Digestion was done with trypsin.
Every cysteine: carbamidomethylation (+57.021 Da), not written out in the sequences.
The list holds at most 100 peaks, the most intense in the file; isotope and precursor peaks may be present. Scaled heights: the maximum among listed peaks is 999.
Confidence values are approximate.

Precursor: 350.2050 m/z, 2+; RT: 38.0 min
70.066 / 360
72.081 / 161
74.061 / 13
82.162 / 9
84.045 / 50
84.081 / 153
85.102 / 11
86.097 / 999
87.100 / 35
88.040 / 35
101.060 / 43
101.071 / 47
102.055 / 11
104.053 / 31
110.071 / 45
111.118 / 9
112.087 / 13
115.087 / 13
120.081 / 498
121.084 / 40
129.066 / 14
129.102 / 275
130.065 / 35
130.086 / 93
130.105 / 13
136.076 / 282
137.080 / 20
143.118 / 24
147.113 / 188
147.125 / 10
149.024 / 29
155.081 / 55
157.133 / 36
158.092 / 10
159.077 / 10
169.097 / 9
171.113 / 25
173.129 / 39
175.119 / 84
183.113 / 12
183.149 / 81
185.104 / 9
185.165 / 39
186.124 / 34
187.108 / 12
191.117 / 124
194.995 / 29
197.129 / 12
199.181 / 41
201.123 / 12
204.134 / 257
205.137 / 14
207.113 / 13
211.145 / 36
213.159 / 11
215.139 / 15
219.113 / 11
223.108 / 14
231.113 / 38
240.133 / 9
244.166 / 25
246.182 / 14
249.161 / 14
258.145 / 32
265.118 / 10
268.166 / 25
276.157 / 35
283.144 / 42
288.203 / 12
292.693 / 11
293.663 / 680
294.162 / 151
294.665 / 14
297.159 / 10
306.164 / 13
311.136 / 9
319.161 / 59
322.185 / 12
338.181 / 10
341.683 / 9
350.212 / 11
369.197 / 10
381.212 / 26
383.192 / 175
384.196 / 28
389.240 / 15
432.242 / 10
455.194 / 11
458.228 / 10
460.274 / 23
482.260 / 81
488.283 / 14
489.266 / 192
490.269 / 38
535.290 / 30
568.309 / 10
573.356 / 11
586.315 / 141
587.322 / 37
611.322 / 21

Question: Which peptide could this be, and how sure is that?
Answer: LPGIDGK (firm, 98%)

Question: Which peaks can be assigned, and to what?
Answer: 86.097: imm. L/I, 293.663: y6++, 70.066: imm. P, 129.102: y1-H2O, 204.134: y2, 489.266: y5, 147.113: y1, 383.192: internal PGID, 84.081: imm. K-NH3, 294.162: y6++ isotope, 586.315: y6, 130.086: y1-NH3, 183.149: a2, 319.161: y3, 155.081: internal PG, 490.269: y5 isotope, 587.322: y6 isotope, 211.145: b2, 88.040: imm. D, 87.100: imm. L/I isotope, 186.124: y2-H2O, 535.290: b6-H2O, 384.196: internal PGID isotope, 268.166: b3, 171.113: internal GI, 143.118: internal GI-CO, 205.137: y2 isotope, 294.665: y6++ 2nd isotope, 130.105: y1-H2O isotope, 187.108: y2-NH3, 568.309: y6-H2O, 432.242: y4

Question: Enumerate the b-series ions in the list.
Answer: b2 and b3.

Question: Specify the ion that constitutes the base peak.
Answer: Identity of m/z 86.097: imm. L/I - the immonium ion of leucine or isoleucine.